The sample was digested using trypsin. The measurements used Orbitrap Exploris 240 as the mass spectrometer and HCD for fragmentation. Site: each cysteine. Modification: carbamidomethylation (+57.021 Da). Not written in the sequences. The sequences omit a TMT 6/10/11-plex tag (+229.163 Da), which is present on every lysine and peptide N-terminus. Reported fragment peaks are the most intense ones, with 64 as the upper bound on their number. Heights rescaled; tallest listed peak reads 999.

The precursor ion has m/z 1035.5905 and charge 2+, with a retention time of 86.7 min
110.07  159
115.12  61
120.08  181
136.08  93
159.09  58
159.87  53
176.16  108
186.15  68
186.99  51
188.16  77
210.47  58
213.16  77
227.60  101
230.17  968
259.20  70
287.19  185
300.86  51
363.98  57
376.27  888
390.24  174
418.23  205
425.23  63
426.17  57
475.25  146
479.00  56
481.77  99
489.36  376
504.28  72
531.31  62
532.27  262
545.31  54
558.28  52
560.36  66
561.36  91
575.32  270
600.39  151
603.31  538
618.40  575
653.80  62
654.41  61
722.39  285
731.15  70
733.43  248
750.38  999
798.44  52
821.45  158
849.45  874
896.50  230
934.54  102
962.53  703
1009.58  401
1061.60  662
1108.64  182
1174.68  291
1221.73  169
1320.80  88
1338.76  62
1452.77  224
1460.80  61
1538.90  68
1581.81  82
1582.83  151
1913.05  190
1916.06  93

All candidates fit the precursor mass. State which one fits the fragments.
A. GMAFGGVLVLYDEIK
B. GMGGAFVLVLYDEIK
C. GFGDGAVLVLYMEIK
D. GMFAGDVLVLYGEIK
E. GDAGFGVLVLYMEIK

Candidate B: GMGGAFVLVLYDEIK.

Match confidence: near certain
Fragment matches:
m/z 376.27: y1
m/z 489.36: y2
m/z 618.40: y3
m/z 733.43: y4
m/z 896.50: y5
m/z 1009.58: y6
m/z 1108.64: y7
m/z 1221.73: y8
m/z 1320.80: y9
m/z 1538.90: y11
m/z 287.19: b1
m/z 418.23: b2
m/z 475.25: b3
m/z 532.27: b4
m/z 603.31: b5
m/z 750.38: b6
m/z 849.45: b7
m/z 962.53: b8
m/z 1061.60: b9
m/z 1174.68: b10
m/z 1452.77: b12
m/z 1581.81: b13
m/z 600.39: y3-H2O
m/z 259.20: a1
m/z 390.24: a2
m/z 504.28: a4
m/z 575.32: a5
m/z 722.39: a6
m/z 821.45: a7
m/z 934.54: a8
m/z 213.16: internal VL
m/z 120.08: Imm-F
m/z 136.08: Imm-Y
m/z 230.17: whole tag
m/z 1582.83: b13 isotope